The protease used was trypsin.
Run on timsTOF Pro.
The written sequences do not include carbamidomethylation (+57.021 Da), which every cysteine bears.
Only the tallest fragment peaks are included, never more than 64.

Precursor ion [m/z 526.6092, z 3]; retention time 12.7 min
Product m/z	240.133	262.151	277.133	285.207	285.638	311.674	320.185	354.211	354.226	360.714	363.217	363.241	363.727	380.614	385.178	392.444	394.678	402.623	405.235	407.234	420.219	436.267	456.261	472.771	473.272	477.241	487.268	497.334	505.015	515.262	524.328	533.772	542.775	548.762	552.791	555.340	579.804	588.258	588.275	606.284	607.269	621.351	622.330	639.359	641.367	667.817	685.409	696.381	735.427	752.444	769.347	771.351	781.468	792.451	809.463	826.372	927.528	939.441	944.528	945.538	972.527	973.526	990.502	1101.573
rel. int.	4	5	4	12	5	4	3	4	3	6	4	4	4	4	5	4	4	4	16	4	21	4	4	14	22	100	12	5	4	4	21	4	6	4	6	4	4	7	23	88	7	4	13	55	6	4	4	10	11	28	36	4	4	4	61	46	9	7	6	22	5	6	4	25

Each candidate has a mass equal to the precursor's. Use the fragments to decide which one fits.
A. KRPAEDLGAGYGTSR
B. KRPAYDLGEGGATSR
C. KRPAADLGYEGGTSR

Answer C: KRPAADLGYEGGTSR. The counts of b and y ions that match are 4 for A, 2 for B and 18 for C.

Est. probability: 99%
What each peak is: 262.15 (y2+), 420.22 (y4+), 477.24 (y5+), 606.28 (y6+), 769.35 (y7+), 385.18 (y7++), 826.37 (y8+), 939.44 (y9+), 285.21 (b2+), 524.33 (b5+), 639.36 (b6+), 320.19 (b6++), 752.44 (b7+), 809.46 (b8+), 405.24 (b8++), 972.53 (b9+), 1101.57 (b10+), 579.80 (b11++), 588.28 (y6-H2O+), 436.27 (b4-NH3+), 621.35 (b6-H2O+), 622.33 (b6-NH3+), 311.67 (b6-NH3++), 735.43 (b7-NH3+), 542.78 (b10-NH3++), 781.47 (a8+), 944.53 (a9+), 240.13 (internal PAA), 973.53 (b9+ isotope)